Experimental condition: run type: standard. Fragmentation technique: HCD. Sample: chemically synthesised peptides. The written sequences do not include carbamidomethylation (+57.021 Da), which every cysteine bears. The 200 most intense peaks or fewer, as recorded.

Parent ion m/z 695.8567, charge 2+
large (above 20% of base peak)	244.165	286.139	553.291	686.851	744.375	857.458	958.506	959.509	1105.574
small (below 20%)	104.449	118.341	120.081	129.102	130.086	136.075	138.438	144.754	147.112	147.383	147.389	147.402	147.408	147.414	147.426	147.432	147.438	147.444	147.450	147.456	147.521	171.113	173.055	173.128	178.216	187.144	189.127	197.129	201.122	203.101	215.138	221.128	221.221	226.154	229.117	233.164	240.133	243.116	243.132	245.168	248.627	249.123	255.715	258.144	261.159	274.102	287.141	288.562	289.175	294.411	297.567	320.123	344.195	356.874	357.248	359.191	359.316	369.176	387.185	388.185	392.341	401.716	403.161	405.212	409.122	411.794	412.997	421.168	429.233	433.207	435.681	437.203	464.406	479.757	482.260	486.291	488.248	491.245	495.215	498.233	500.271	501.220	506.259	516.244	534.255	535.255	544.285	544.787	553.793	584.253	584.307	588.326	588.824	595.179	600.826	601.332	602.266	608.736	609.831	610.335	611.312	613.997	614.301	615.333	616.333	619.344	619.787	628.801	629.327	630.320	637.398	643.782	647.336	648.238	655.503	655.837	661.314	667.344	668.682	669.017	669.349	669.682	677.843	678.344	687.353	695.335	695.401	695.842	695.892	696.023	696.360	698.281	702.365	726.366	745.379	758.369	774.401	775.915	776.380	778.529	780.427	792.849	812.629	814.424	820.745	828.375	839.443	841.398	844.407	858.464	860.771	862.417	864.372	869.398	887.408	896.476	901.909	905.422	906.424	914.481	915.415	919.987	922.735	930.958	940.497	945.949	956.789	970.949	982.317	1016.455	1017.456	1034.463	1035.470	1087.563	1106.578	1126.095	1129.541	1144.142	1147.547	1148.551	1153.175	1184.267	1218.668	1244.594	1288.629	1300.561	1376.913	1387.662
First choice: GDIFTLEEELPK, near certain, 99%
Mods: none
Chemical formula: C63H99N13O22
Theoretical neutral mass: 1389.7028 Da
Precursor error: -2.8 ppm
Share of listed intensity explained: 77%
Order not fixed by the main ion series: none
Fragment annotation: 958.506 -> y8; 1105.574 -> y9; 857.458 -> y7; 744.375 -> y6; 244.165 -> y2; 686.851 -> prec-H2O++; 286.139 -> b3; 959.509 -> y8 iso1; 553.291 -> y9++; 615.333 -> y5; 687.353 -> prec-H2O++ iso1; 534.255 -> b5; 600.826 -> y10-H2O++; 1106.578 -> y9 iso1; 516.244 -> b5-H2O; 629.327 -> b6-H2O; 433.207 -> b4; 647.336 -> b6; 405.212 -> a4; 858.464 -> y7 iso1; 357.248 -> y3; 544.285 -> y9-H2O++; 1034.463 -> b9; 486.291 -> y4; 1147.547 -> b10; 745.379 -> y6 iso1; 120.081 -> imm. F; 601.332 -> y10-H2O++ iso1; 147.112 -> y1; 258.144 -> a3; 1087.563 -> y9-H2O; 1129.541 -> b10-H2O; 249.123 -> internal FT; 609.831 -> y10++; 233.164 -> internal IF-CO; 261.159 -> internal IF; 506.259 -> a5; 940.497 -> y8-H2O; 758.369 -> b7-H2O; 776.380 -> b7; 619.344 -> a6; 1016.455 -> b9-H2O; 726.366 -> y6-H2O; 905.422 -> b8; 173.055 -> b2; 226.154 -> y2-H2O; 667.344 -> y11++; 221.128 -> internal FT-CO; 544.787 -> y9-H2O++ iso1; 553.793 -> y9++ iso1; 129.102 -> y1-H2O; 1035.470 -> b9 iso1; 245.168 -> y2 iso1; 1148.551 -> b10 iso1; 610.335 -> y10++ iso1; 616.333 -> y5 iso1; 130.086 -> y1-NH3; 887.408 -> b8-H2O; 429.233 -> y7++; 906.424 -> b8 iso1; 535.255 -> b5 iso1; 479.757 -> y8++; 501.220 -> internal LEEE; 287.141 -> b3 iso1; 839.443 -> y7-H2O; 1017.456 -> b9-H2O iso1; 491.245 -> internal FTLE; 243.132 -> internal LE; 1244.594 -> b11; 197.129 -> internal TL-H2O; 215.138 -> internal TL; 201.122 -> internal DI-CO; 229.117 -> internal DI; 187.144 -> internal TL-CO